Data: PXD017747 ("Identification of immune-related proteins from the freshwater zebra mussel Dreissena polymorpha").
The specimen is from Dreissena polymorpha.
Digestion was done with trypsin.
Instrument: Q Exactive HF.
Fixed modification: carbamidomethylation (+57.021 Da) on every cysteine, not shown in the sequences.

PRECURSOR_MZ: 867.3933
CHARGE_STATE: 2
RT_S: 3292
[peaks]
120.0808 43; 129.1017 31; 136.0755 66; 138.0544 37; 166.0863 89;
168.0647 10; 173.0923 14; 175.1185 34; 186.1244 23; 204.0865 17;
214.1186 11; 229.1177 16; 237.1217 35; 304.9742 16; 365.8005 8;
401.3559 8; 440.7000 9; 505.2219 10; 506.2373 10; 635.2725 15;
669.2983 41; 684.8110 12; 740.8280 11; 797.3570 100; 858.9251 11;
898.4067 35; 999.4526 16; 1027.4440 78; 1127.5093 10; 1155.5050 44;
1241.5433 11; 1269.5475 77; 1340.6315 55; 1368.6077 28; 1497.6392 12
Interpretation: ARDYYQTEQNVEAF (confident, 99%)
Molecular formula: C76H108N20O27 | Matched intensity: 76% | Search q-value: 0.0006 | Protein match: Alpha-macroglobulin receptor-binding domain-containing protein (DPMN_178359, A0A9D4EEW2) | Protein positions: 318-331 | Protein's organism: Dreissena polymorpha | Precursor neutral mass: 1732.772 Da | Cleavage: one end was not made by the enzyme
Explained peaks: 120.0808 [F immonium]; 136.0755 [Y immonium]; 166.0863 [y1]; 186.1244 [internal NV-CO]; 214.1186 [internal NV]; 229.1177 [internal VE]; 237.1217 [y2]; 440.7000 [b7-H2O++]; 505.2219 [b8-H2O++]; 506.2373 [b4]; 635.2725 [b10++]; 669.2983 [b5]; 684.8110 [b11++]; 740.8280 [b12-NH3++]; 797.3570 [b6]; 898.4067 [b7]; 999.4526 [a8]; 1027.4440 [b8]; 1127.5093 [a9]; 1155.5050 [b9]; 1269.5475 [b10]; 1368.6077 [b11]; 1497.6392 [b12]